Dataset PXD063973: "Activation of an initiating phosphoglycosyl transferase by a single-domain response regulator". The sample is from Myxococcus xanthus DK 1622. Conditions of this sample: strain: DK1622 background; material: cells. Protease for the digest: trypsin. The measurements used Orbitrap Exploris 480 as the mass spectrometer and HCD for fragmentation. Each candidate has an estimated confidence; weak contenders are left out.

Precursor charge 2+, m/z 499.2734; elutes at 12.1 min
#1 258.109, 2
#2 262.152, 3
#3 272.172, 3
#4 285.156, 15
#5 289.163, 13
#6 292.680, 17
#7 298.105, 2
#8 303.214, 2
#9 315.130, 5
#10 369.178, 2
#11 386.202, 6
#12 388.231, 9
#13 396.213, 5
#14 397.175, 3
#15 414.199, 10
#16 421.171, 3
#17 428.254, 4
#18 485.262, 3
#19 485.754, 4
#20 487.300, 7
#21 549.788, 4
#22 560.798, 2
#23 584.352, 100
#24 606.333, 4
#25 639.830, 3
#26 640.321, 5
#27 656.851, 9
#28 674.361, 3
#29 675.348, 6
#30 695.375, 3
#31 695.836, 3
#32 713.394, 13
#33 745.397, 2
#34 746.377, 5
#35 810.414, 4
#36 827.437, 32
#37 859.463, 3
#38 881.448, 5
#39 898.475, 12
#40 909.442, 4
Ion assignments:
289.163	y3+ +GGR
388.231	y4+ +V
487.300	y5+ +V
584.352	y6+ +P
292.680	y6++
713.394	y7+ +E
827.437	y8+ +N
898.475	y9+ +A
285.156	b3+ +VAN
414.199	b4+ +E
810.414	y8-NH3+
881.448	y9-NH3+
397.175	b4-NH3+
386.202	a4+
315.130	int ANE
Peptide: VANEPVVGGR - 99%
Modified residues: none | Formula: C42H72N14O14 | Error: -3.0 ppm | Bond coverage: 7 of 9 | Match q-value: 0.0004 | Protein match: Sigma-54 dependent transcriptional regulator, Fis family (MXAN_5048, Q1D2C0) | Protein positions: 102-111 | Species: Myxococcus xanthus | Order taken from the database: G8-R10